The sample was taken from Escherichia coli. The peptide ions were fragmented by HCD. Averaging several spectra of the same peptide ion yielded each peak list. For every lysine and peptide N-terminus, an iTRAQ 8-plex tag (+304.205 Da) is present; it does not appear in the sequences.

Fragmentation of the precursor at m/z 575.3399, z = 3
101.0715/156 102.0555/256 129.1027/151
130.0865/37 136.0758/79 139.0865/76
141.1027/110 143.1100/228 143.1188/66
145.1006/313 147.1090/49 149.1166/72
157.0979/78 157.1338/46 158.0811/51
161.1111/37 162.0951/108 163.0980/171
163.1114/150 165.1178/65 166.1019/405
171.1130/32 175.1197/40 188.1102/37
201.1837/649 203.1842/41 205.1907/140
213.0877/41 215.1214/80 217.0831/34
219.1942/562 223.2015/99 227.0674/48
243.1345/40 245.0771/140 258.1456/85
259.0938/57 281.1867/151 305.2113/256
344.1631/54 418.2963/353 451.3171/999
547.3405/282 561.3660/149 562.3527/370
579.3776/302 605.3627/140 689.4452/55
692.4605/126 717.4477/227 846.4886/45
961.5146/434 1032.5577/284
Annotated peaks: y1 451.3171; b6 961.5146; y2-NH3 562.3527; b1 418.2963; y2 579.3776; b7 1032.5577; b2 547.3405; whole tag 305.2113; imm E 102.0555; b4 717.4477; imm Q 101.0715; y2-H2O 561.3660; y3 692.4605; a4 689.4452; b5 846.4886
Plausible peptides:
* LEGLEDALQK [firm]
PTMs: only the fixed ones
Molecular formula: C62[13C]14H130N18[15N]2O24
Monoisotopic mass: 1722.9977 Da
Backbone bonds with an ion: 8 of 9